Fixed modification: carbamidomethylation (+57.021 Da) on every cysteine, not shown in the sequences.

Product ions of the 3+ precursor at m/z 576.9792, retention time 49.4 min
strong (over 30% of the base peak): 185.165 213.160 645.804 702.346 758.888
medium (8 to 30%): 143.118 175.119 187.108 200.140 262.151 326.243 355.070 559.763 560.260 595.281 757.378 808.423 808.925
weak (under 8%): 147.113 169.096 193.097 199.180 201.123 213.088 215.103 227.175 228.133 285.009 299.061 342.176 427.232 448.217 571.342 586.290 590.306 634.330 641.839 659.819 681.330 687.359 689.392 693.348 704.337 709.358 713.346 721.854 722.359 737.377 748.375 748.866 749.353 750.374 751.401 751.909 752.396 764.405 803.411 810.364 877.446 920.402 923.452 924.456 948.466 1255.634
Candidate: LVIITAGARQ(+0.98)QEGESR (low); LVIITAGARQQ(+0.98)EGESR (low)
Same sequence; the site is what is uncertain.
Protein match: L-lactate dehydrogenase A chain (LDHA, P00338)
Residues: 91-106
Organism: Homo sapiens
Observed mass: 1727.916 Da
Peak annotations (top candidate): 175.119 is y1 | 185.165 is a2 | 199.180 is internal II-CO | 213.160 is b2 | 227.175 is internal II | 262.151 is y2 | 326.243 is b3 | 448.217 is y4 | 559.763 is y10²⁺ | 560.260 is y10²⁺+i | 595.281 is y11²⁺ | 645.804 is y12²⁺ | 693.348 is y13-H2O²⁺ | 702.346 is y13²⁺ | 750.374 is y14-NH3²⁺ | 758.888 is y14²⁺ | 808.423 is y15²⁺ | 808.925 is y15²⁺+i

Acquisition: Source organism: Homo sapiens. Experimental condition: strain: NB4; material: cells; medium: RPMI-1640; method: label-free nanoLC-MS/MS, Q Exactive, Top10 HCD. The enzyme used for digestion was trypsin. Fragmentation = HCD.